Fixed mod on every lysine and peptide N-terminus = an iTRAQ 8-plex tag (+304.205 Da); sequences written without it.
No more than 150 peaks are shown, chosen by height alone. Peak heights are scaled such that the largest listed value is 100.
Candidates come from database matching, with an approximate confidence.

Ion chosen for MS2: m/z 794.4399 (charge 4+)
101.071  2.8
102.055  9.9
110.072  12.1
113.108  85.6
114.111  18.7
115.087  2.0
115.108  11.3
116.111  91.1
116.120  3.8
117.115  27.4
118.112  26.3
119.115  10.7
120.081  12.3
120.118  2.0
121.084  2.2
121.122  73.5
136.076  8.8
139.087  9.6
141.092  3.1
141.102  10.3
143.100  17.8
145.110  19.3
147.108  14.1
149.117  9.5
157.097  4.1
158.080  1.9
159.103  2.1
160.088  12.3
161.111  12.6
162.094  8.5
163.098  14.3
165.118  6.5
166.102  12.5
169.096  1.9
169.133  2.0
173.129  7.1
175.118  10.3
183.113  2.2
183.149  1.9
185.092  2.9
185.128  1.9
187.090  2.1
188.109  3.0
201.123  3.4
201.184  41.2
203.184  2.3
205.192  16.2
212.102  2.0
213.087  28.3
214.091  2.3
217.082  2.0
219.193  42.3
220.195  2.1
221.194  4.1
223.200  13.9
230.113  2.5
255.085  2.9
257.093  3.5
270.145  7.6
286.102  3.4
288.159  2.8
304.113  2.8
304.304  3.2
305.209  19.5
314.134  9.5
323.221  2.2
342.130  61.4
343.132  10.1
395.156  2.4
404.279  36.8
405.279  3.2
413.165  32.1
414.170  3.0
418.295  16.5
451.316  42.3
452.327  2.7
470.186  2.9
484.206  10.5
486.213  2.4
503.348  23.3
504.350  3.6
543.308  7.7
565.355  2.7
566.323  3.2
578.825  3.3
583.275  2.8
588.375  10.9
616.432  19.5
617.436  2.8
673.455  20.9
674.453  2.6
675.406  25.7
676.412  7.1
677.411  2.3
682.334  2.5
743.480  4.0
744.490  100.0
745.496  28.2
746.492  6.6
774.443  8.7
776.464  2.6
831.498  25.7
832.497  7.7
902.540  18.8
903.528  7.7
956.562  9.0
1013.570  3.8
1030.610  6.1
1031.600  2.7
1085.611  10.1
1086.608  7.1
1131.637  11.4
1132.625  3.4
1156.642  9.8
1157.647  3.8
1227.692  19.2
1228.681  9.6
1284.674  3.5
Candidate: VVLGAPDEAALSSLSESLTQAGVSHK 0.99
Modified residues: only the fixed ones; Molecular formula: C124[13C]14H232N36[15N]2O46; Precursor mass error: -2.8 ppm; Intensity explained: 66%; Bonds covered: 15 of 25; Protein's organism: Acanthochromis polyacanthus; Neutral mass: 3173.730 Da; Order not fixed by the main ion series: P6-D7, L11-L18, T19-Q20, G22-V23
Marked peaks: 744.490 b5, 116.111 reporter, 113.108 reporter, 121.122 reporter, 342.130 internal PDE, 451.316 y1, 404.279 b1, 413.165 internal APDE, 745.496 b5 M+1, 117.115 reporter, 118.112 reporter, 831.498 y5, 675.406 y3, 503.348 b2, 673.455 b4, 305.209 tag ion, 616.432 b3, 1227.692 b10, 902.540 y6, 114.111 reporter, 110.072 imm(H), 1131.637 y8, 115.108 reporter, 588.375 y2, 119.115 reporter, 484.206 internal PDEAA, 343.132 internal PDE M+1, 1085.611 b8, 102.055 imm(E), 1156.642 b9, 956.562 b7, 832.497 y5 M+1, 676.412 y3 M+1, 1086.608 b8 M+1, 746.492 b5 M+2, 1157.647 b9 M+1, 1013.570 y7-17, 116.120 reporter, 504.350 b2 M+1, 286.102 internal SES-18, 566.323 y8^2, 405.279 b1 M+1, 414.170 internal APDE M+1, 617.436 b3 M+1, 304.113 internal SES, 101.071 imm(Q), 674.453 b4 M+1, 677.411 y3 M+2, 120.118 reporter

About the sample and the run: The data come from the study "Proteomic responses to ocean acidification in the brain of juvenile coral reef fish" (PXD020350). This one is from Acanthochromis polyacanthus. Sample conditions: material: whole brain; time: juvenile, 5 weeks old; extract: protein, tryptic peptides, SCX fractionated; mixed channels: control and elevated CO2 (short-term, long-term, inter-generational) for sensitive and tolerant parental phenotypes. Protease for the digest: trypsin. For these measurements the instrument was Q Exactive HF.